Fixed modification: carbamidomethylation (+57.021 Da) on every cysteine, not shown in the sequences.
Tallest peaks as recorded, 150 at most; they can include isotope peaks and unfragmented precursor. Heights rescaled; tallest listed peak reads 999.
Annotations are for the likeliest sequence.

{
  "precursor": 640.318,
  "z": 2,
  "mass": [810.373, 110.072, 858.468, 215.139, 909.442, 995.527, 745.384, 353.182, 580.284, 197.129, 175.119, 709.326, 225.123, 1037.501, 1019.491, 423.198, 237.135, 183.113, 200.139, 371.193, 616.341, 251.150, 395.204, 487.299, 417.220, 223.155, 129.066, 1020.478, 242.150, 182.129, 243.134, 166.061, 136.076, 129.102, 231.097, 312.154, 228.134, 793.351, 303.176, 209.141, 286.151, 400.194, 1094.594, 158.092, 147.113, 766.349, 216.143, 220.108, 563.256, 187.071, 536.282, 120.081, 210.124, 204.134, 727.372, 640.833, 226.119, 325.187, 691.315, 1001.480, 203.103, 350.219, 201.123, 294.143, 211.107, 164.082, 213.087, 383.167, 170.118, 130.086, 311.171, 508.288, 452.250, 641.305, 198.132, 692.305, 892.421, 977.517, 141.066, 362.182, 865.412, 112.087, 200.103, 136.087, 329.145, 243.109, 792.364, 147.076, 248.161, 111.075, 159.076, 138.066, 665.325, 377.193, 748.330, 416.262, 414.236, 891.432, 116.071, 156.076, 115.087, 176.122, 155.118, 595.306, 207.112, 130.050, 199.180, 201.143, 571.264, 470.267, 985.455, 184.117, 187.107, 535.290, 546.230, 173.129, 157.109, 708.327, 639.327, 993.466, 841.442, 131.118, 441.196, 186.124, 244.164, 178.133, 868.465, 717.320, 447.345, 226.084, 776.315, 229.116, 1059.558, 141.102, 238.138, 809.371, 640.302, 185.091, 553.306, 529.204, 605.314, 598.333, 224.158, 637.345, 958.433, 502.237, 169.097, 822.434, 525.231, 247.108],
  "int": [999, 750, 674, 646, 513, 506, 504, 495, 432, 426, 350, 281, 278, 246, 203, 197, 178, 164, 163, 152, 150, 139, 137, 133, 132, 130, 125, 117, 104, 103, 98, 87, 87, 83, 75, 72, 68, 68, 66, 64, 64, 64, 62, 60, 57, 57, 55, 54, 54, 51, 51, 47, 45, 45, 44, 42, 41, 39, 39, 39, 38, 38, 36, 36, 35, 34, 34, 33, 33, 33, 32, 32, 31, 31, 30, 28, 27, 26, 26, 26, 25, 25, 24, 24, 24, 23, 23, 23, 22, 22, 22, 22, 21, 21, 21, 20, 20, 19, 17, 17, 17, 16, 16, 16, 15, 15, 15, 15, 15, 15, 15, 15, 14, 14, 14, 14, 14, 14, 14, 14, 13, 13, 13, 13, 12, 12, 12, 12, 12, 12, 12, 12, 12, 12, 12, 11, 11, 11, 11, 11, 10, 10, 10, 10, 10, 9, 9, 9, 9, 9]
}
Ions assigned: y1 +R = 175.119 | y2 +Q = 303.176 | y3 +N = 417.220 | y4 +Y = 580.284 | y5 +E = 709.326 | y6 +T = 810.373 | y7 +V = 909.442 | y8 +Q = 1037.501 | b2 +EI = 243.134 | b3 +Q = 371.193 | y1-H2O = 157.109 | y1-NH3 = 158.092 | y2-NH3 = 286.151 | y3-NH3 = 400.194 | y4-NH3 = 563.256 | y5-H2O = 691.315 | y5-NH3 = 692.305 | y6-H2O = 792.364 | y6-NH3 = 793.351 | y7-H2O = 891.432 | y7-NH3 = 892.421 | y8-H2O = 1019.491 | y8-NH3 = 1020.478 | b2-H2O = 225.123 | b3-H2O = 353.182 | b4-H2O = 452.250 | a2 = 215.139 | int(VT-CO) = 173.129 | int(VT-H2O) = 183.113 | int(QV-CO) = 200.139 | int(VT) = 201.123 | int(TE-CO) = 203.103 | int(TE-H2O) = 213.087 | int(QV) = 228.134 | int(TE) = 231.097 | int(IQ) = 242.150 | int(NQ) = 243.109 | immonium R-NH3 = 112.087 | immonium Y = 136.076 | y1 13C = 176.122 | int(VT-H2O) 13C = 184.117 | int(QV-CO) 13C = 201.143 | a2 13C = 216.143
Proposed peptide: EIQVTEYNQR
Confidence in the match: confident, 99%
Molecular formula: C54H86N16O20; Calculated monoisotopic mass: 1278.6204 Da; Cleavages seen: 8 of 9; Source protein: SFRICE_014182 (SFRICE_014182, A0A2H1W3H3); Location: 320-329; Taxon: Spodoptera frugiperda; Measured neutral mass: 1278.621 Da; Order not fixed by the main ion series: E1-I2

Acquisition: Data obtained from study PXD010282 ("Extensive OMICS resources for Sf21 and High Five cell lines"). Organisms in this study: Spodoptera frugiperda and Trichoplusia ni. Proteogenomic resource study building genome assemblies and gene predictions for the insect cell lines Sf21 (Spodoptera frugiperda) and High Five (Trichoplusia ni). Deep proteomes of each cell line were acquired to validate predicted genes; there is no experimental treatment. The sample: strain: Sf21; material: cells; extract: tryptic peptides, high pH reversed-phase prefractionated; method: MaxQuant Andromeda peak list, HCD FTMS. The proteins underwent trypsin digestion. The peak lists were processed by MaxQuant, which moves fragments of known charge to their 1+ m/z.